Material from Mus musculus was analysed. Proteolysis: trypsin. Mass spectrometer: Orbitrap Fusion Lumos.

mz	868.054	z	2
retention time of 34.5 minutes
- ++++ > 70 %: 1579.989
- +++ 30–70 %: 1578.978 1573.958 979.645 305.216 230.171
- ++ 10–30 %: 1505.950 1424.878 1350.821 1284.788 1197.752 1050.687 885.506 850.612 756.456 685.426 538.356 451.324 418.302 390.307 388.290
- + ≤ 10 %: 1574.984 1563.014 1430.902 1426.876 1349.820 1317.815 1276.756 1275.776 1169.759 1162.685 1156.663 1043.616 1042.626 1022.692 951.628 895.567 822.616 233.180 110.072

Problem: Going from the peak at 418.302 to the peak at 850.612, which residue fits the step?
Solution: A difference of 432.310 is observed; it matches lysine (K) with a TMTpro tag, residue mass 432.302.

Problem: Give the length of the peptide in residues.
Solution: It has 7 residues.

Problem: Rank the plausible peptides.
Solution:
1) (tmtpro)-LK(tmtpro)EAFSK(tmtpro) [0.99]

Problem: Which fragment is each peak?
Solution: 305.216 intact tag | 390.307 a1 | 418.302 b1 | 451.324 y1 | 538.356 y2 | 685.426 y3 | 756.456 y4 | 822.616 a2 | 850.612 b2 | 885.506 y5 | 979.645 b3 | 1022.692 a4 | 1050.687 b4 | 1169.759 a5 | 1197.752 b5 | 1284.788 b6 | 1317.815 y6

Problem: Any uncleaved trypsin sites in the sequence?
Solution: The number of missed sites is 1: after K2.